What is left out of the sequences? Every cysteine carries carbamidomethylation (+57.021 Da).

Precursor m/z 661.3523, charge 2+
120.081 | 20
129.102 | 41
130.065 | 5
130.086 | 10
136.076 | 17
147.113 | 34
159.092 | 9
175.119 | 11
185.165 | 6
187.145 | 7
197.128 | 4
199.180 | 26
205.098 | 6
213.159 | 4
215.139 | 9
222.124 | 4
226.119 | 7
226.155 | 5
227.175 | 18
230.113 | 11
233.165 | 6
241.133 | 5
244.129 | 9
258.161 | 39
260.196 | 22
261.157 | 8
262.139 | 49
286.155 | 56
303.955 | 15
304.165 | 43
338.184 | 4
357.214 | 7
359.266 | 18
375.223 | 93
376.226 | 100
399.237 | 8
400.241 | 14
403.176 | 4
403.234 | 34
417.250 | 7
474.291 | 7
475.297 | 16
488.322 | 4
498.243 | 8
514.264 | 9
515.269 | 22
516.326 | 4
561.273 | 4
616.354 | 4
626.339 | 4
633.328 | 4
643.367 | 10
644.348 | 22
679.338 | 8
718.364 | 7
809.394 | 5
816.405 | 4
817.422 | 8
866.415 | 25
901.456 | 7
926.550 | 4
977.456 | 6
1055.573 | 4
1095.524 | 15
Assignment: LLTQGFTNWNK
Chance of being right: 99%
Modifications: none | Elemental formula: C61H92N16O17 | Error: +5.6 ppm | Share of listed intensity explained: 23% | Organism: Homo sapiens
Assignments: 147.113 = y1 | 261.157 = y2 | 561.273 = y4 | 809.394 = y6 | 866.415 = y7 | 1095.524 = y9 | 227.175 = b2 | 129.102 = y1-18 | 130.086 = y1-17 | 244.129 = y2-17 | 977.456 = y8-17 | 199.180 = a2 | 120.081 = F immonium | 159.092 = W immonium

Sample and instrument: The sample originates from Homo sapiens. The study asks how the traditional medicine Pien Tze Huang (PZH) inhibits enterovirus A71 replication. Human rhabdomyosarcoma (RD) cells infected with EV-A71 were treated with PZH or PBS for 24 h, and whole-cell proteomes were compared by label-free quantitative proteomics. Recorded for this sample: strain: RD cell line; EV-A71 strain H; material: cells; medium: DMEM with 2% FBS; treatment: EV-A71 infection + Pien Tze Huang; dose: 20 µg/mL Pien Tze Huang; MOI 0.01; time: 24 h. The protease used was trypsin. Tandem mass spectra were obtained on Q Exactive HF by means of HCD fragmentation.